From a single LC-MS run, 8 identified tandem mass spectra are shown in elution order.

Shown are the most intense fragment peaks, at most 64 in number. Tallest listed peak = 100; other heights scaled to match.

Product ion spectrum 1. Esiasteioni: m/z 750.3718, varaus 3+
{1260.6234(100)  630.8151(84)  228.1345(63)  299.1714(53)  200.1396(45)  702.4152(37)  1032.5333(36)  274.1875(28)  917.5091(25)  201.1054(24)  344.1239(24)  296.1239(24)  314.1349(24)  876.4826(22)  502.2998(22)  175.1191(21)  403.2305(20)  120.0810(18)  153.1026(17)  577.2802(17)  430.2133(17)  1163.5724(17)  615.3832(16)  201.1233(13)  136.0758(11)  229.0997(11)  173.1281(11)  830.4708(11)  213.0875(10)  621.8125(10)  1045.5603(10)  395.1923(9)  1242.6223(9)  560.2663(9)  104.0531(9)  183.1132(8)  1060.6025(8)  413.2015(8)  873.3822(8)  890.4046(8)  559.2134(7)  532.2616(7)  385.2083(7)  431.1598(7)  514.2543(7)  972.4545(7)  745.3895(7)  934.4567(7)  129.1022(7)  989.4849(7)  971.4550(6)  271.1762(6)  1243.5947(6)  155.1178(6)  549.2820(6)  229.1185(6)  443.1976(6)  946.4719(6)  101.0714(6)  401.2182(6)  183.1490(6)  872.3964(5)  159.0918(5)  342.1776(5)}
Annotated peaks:
* 1260.6234 = y(11)+
* 630.8151 = y(11)++
* 228.1345 = b(2)+
* 299.1714 = b(3)+
* 200.1396 = a(2)+
* 702.4152 = y(6)+
* 1032.5333 = y(9)+
* 274.1875 = y(2)+
* 917.5091 = y(8)+
* 201.1054 = int PM-CO
* 296.1239 = int PDT-H2O
* 314.1349 = int PDT
* 502.2998 = y(4)+
* 175.1191 = y(1)+
* 403.2305 = y(3)+
* 120.0810 = immonium F
* 577.2802 = b(5)+
* 430.2133 = b(4)+
* 1163.5724 = y(10)+
* 615.3832 = y(5)+
* 201.1233 = int TV
* 229.0997 = int PM
* 173.1281 = int TV-CO
* 830.4708 = y(7)+
* 213.0875 = int PD
* 621.8125 = y(11)-H2O++
* 1242.6223 = y(11)-H2O+
* 104.0531 = immonium M
* 183.1132 = int TV-H2O
* 413.2015 = int PDTV
* 873.3822 = b(8)-NH3+
* 890.4046 = b(8)+
* 431.1598 = int PMDS
* 972.4545 = b(9)-NH3+
* 989.4849 = b(9)+
* 271.1762 = a(3)+
* 1243.5947 = y(11)-NH3+
* 549.2820 = a(5)+
* 229.1185 = int VE
* 443.1976 = int VPMD
* 101.0714 = immonium Q
* 872.3964 = b(8)-H2O+
ID: NLAMFPDTVPMDSQSLVEVR (0.99)
Modifications: none | Calculated mass: 2248.0868 Da | Intensity explained: 81% | Cleavages seen: 16 of 19 | Order taken from the database: N1-L2, P6-T8

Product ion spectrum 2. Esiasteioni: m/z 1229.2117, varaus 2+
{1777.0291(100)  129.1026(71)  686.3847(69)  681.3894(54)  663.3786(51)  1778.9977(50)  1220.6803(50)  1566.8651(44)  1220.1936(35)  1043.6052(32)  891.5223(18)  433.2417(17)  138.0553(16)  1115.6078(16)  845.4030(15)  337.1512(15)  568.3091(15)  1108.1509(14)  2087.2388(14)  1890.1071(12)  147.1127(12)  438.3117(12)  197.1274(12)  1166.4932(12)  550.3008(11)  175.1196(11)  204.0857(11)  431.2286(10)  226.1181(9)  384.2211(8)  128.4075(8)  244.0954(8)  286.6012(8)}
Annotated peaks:
* 1777.0291 = y(19)+
* 129.1026 = y(1)-H2O+
* 686.3847 = y(8)+
* 681.3894 = b(6)+
* 663.3786 = b(6)-H2O+
* 1220.6803 = p-NH3++
* 1566.8651 = y(17)+
* 1220.1936 = p-H2O++
* 1043.6052 = y(22)++
* 891.5223 = b(8)+
* 433.2417 = y(5)+
* 1115.6078 = y(13)+
* 568.3091 = b(5)+
* 1890.1071 = y(20)+
* 147.1127 = y(1)+
* 197.1274 = int PV
* 550.3008 = b(5)-H2O+
* 226.1181 = int PQ
* 244.0954 = b(2)+
ID: ENKPVIPLPQILGLTASPGVGGATK (0.90)
Modifications: none | Calculated mass: 2456.4003 Da | Intensity explained: 76% | Cleavages seen: 9 of 24 | Order taken from the database: E1-N2, P4-V5, P7-L8, P9-L12, G13-S17, P18-V20, G21-T24

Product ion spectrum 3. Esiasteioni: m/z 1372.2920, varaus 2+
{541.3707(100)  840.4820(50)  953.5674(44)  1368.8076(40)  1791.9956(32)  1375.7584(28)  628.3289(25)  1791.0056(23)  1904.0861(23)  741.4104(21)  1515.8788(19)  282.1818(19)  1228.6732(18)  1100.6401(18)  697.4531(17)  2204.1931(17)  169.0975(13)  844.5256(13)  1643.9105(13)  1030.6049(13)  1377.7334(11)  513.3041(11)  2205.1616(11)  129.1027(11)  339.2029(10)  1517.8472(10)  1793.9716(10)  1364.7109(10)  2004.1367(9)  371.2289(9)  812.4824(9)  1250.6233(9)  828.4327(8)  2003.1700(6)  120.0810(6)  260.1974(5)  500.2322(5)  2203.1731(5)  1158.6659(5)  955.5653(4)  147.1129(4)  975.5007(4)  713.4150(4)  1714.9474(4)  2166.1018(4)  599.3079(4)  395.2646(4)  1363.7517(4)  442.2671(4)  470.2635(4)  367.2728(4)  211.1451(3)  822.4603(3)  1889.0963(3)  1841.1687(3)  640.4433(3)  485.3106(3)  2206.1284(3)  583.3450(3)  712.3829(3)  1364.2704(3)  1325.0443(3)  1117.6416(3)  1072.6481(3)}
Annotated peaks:
* 541.3707 = y(5)+
* 840.4820 = b(8)+
* 953.5674 = b(9)+
* 1368.8076 = y(12)+
* 1791.9956 = y(15)+ 13C
* 1375.7584 = b(12)+
* 628.3289 = b(6)+
* 1791.0056 = y(15)+
* 1904.0861 = y(16)+
* 741.4104 = b(7)+
* 1515.8788 = y(13)+
* 282.1818 = int PAI
* 1228.6732 = b(11)+
* 1100.6401 = b(10)+
* 697.4531 = y(7)+
* 169.0975 = int PA
* 844.5256 = y(8)+
* 1643.9105 = y(14)+
* 1030.6049 = y(9)+
* 513.3041 = b(5)+
* 129.1027 = y(1)-H2O+
* 339.2029 = int PLQ
* 371.2289 = b(3)+
* 812.4824 = a(8)+
* 2003.1700 = y(17)+
* 120.0810 = immonium F
* 260.1974 = y(2)+
* 2203.1731 = b(19)+
* 1158.6659 = y(10)+
* 147.1129 = y(1)+
* 713.4150 = a(7)+
* 395.2646 = int PAIL
* 1363.7517 = p-NH3++
* 442.2671 = b(4)+
* 211.1451 = int PL
* 822.4603 = y(14)++
* 640.4433 = y(6)+
* 485.3106 = a(5)+
ID: KLEAADLVIFQFPLQWFGVPAILK (0.99)
Modifications: none | Calculated mass: 2742.5513 Da | Intensity explained: 80% | Cleavages seen: 18 of 23 | Order taken from the database: K1-E3, P13-L14, P20-I22

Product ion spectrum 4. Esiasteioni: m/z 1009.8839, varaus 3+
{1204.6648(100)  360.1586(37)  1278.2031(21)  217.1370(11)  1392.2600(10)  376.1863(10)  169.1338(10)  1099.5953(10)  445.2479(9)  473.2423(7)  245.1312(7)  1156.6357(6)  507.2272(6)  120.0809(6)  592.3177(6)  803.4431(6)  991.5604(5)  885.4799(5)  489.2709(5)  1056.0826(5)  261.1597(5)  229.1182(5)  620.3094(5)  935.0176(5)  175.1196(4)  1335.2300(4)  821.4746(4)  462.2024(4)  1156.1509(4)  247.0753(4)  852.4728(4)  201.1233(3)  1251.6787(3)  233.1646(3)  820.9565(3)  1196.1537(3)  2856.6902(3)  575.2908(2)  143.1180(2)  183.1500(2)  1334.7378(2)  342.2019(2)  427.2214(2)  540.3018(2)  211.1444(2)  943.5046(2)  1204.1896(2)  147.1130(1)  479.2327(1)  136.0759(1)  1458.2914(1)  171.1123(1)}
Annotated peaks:
* 1204.6648 = y(21)++
* 360.1586 = b(3)+
* 1278.2031 = y(22)++
* 217.1370 = a(2)+
* 1392.2600 = y(24)++
* 376.1863 = int DLF
* 1099.5953 = y(19)++
* 445.2479 = a(4)+
* 473.2423 = b(4)+
* 245.1312 = b(2)+
* 507.2272 = int MDLF
* 120.0809 = immonium F
* 592.3177 = a(5)+
* 991.5604 = y(17)++
* 885.4799 = y(15)++
* 489.2709 = int LVEF
* 1056.0826 = y(18)++
* 261.1597 = int LF
* 229.1182 = int DL
* 620.3094 = b(5)+
* 935.0176 = y(16)++
* 175.1196 = y(1)+
* 1335.2300 = y(23)++ 13C
* 1156.1509 = y(20)++
* 247.0753 = int MD
* 201.1233 = int LS
* 233.1646 = int LF-CO
* 820.9565 = y(14)++
* 1196.1537 = y(21)-NH3++
* 183.1500 = int PL-CO
* 1334.7378 = y(23)++
* 342.2019 = int ELV
* 427.2214 = int PLSE
* 540.3018 = int PLSEL
* 211.1444 = int PL
ID: LMDLFPLSELVEFLEANEVPRPVTLR (0.90)
Modifications: none | Calculated mass: 3026.6151 Da | Intensity explained: 86% | Cleavages seen: 12 of 25 | Order taken from the database: L1-M2, F13-L25

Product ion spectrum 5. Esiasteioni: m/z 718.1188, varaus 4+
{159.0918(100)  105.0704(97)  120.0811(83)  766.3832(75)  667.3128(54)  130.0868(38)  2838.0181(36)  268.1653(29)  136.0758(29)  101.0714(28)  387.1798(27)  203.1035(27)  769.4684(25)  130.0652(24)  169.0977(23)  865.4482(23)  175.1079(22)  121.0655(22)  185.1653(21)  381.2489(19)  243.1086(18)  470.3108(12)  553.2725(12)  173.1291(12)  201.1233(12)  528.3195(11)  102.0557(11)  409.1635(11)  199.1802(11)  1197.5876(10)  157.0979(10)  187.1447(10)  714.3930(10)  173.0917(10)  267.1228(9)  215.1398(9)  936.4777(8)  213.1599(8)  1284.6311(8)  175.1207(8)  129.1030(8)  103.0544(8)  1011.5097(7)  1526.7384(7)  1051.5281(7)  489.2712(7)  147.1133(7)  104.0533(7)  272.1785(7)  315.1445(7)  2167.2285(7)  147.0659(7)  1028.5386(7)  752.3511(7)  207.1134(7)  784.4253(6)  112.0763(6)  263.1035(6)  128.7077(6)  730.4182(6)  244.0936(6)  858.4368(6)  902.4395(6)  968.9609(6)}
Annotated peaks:
* 159.0918 = immonium W
* 120.0811 = immonium F
* 766.3832 = y(6)+
* 667.3128 = y(5)+
* 268.1653 = int PAV
* 136.0758 = immonium Y
* 101.0714 = immonium Q
* 203.1035 = b(2)+
* 169.0977 = int PA
* 865.4482 = y(7)+
* 175.1079 = a(2)+
* 185.1653 = int VL-CO
* 381.2489 = int PAVL
* 243.1086 = int NQ
* 553.2725 = y(4)+
* 528.3195 = int PAVLF
* 1197.5876 = y(10)+
* 714.3930 = int PAVLFW
* 936.4777 = y(8)+
* 213.1599 = int VL
* 1284.6311 = y(11)+
* 175.1207 = y(1)+
* 1526.7384 = y(13)+
* 315.1445 = int WQ
* 730.4182 = b(7)+
* 968.9609 = y(16)-NH3++
ID: TTPAVLFWQWINQSFNAVVNYTNR (0.90)
Modifications: none | Calculated mass: 2868.4347 Da | Intensity explained: 56% | Cleavages seen: 11 of 23 | Order taken from the database: P3-F7, W8-I11, N12-Q13, F15-N16, Y21-N23

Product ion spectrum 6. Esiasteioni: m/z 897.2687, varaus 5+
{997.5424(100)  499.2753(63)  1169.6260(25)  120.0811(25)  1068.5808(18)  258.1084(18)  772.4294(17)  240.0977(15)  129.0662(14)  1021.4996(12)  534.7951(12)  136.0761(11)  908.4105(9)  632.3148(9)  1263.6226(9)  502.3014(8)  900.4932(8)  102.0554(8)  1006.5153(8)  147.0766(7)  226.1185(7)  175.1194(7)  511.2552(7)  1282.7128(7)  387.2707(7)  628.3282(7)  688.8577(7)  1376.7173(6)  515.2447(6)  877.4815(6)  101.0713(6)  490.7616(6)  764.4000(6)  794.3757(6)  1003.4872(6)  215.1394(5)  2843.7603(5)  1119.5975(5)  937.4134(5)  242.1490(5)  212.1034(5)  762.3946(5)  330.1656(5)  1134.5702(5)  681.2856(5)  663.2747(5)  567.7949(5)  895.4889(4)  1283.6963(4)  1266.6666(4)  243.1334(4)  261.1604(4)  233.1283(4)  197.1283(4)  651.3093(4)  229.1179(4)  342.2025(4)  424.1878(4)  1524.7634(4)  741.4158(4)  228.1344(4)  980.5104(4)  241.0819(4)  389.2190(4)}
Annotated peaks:
* 997.5424 = y(9)+
* 499.2753 = y(9)++
* 1169.6260 = y(11)+
* 120.0811 = immonium F
* 1068.5808 = y(10)+
* 258.1084 = b(2)+
* 772.4294 = y(7)+
* 240.0977 = b(2)-H2O+
* 1021.4996 = b(8)+
* 534.7951 = y(10)++
* 136.0761 = immonium Y
* 908.4105 = b(7)+
* 1263.6226 = b(10)+
* 502.3014 = y(4)+
* 900.4932 = y(8)+
* 102.0554 = a(1)+
* 226.1185 = int QP
* 175.1194 = y(1)+
* 1282.7128 = y(12)+
* 387.2707 = y(3)+
* 1376.7173 = b(11)+
* 101.0713 = immonium Q
* 490.7616 = y(9)-NH3++
* 764.4000 = int PYYLNL
* 794.3757 = b(6)+
* 1003.4872 = b(8)-H2O+
* 215.1394 = int TL
* 242.1490 = int LQ
* 330.1656 = int TLD
* 1134.5702 = b(9)+
* 681.2856 = b(5)+
* 663.2747 = b(5)-H2O+
* 243.1334 = int IE
* 261.1604 = int LF
* 197.1283 = int TL-H2O
* 651.3093 = int PYYLN
* 229.1179 = int LD
* 342.2025 = int LDL
* 424.1878 = int PYY
* 228.1344 = int LN
* 980.5104 = y(9)-NH3+
* 241.0819 = b(2)-NH3+
* 389.2190 = int FLQ
ID: EQPYYLNLIELFLQSSYQTEIGQTLDLLTAPQGNVDLVR (0.90)
Modifications: none | Calculated mass: 4481.3006 Da | Intensity explained: 80% | Cleavages seen: 17 of 38 | Order taken from the database: E1-Q2, P3-Y5, F12-L27, G33-V35, L37-V38

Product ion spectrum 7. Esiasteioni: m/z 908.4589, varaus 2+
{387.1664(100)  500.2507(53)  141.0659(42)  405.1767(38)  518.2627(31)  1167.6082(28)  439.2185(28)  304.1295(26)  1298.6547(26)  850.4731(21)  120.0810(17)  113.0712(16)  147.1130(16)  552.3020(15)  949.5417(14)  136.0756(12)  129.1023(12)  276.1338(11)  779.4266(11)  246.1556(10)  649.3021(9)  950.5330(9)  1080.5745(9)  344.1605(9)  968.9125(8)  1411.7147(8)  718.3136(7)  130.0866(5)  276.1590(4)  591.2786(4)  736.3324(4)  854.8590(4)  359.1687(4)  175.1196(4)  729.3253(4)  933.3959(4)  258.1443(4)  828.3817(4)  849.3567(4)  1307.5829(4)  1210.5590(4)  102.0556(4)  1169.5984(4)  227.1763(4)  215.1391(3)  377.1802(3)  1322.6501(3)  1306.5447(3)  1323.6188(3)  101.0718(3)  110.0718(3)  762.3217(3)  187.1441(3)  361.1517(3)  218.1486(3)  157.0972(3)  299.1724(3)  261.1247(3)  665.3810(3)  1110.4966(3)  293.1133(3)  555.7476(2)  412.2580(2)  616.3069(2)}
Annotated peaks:
* 387.1664 = b(3)-H2O+
* 500.2507 = b(4)-H2O+
* 141.0659 = b(1)+
* 405.1767 = b(3)+
* 518.2627 = b(4)+
* 1167.6082 = y(10)+
* 439.2185 = y(3)+
* 304.1295 = b(2)+
* 1298.6547 = y(11)+
* 850.4731 = y(7)+
* 113.0712 = a(1)+
* 147.1130 = y(1)+
* 552.3020 = y(4)+
* 949.5417 = y(8)+
* 136.0756 = immonium Y
* 129.1023 = y(1)-H2O+
* 276.1338 = a(2)+
* 779.4266 = y(6)+
* 649.3021 = b(5)+
* 1080.5745 = y(9)+
* 130.0866 = y(1)-NH3+
* 276.1590 = y(2)+
* 736.3324 = b(6)+
* 258.1443 = y(2)-H2O+
* 849.3567 = b(7)-H2O+
* 102.0556 = immonium E
* 227.1763 = int LL
* 215.1391 = int TL
* 377.1802 = a(3)+
* 187.1441 = int TL-CO
* 299.1724 = int ANL
* 665.3810 = y(5)+
* 293.1133 = int YE
* 412.2580 = int ANLL
ID: (carb)-PYTLMSMVANLLYEK (0.99)
Modifications: carbamylation on the N-terminus | Calculated mass: 1814.8947 Da | Intensity explained: 79% | Cleavages seen: 14 of 14 | Order taken from the database: none

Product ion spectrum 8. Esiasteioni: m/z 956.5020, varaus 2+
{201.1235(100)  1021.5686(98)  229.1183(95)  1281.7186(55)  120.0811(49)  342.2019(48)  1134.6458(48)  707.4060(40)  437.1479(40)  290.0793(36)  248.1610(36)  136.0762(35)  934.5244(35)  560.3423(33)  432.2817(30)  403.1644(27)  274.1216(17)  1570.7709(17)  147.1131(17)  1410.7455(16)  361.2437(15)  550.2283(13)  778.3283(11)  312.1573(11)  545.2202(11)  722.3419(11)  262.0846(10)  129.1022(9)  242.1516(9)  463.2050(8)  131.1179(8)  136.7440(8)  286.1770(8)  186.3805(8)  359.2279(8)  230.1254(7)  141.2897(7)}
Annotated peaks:
* 201.1235 = a(2)+
* 1021.5686 = y(9)+
* 229.1183 = b(2)+
* 1281.7186 = y(11)+
* 120.0811 = immonium F
* 342.2019 = b(3)+
* 1134.6458 = y(10)+
* 707.4060 = y(6)+
* 437.1479 = int C(cam)EF
* 290.0793 = int C(cam)E
* 248.1610 = y(2)+
* 934.5244 = y(8)+
* 560.3423 = y(5)+
* 432.2817 = y(4)+
* 403.1644 = int LC(cam)E
* 274.1216 = int LC(cam)
* 1570.7709 = y(13)+
* 147.1131 = y(1)+
* 1410.7455 = y(12)+
* 361.2437 = y(3)+
* 550.2283 = int LC(cam)EF
* 262.0846 = int C(cam)E-CO
* 129.1022 = y(1)-H2O+
* 286.1770 = int ALT
ID: DILC(cam)EFLSNIFQALTK (0.99)
Modifications: carbamidomethylation on C4 | Calculated mass: 1910.9812 Da | Intensity explained: 86% | Cleavages seen: 13 of 15 | Order taken from the database: D1-I2, N9-I10

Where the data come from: In terms of species, the sample is from Homo sapiens. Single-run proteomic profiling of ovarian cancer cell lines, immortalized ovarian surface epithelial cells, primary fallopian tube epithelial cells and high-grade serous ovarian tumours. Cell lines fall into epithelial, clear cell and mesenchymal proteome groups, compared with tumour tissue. Sample details: material: cell line; strain: TOV112DR. The digesting enzyme was trypsin. The method of fragmentation was HCD.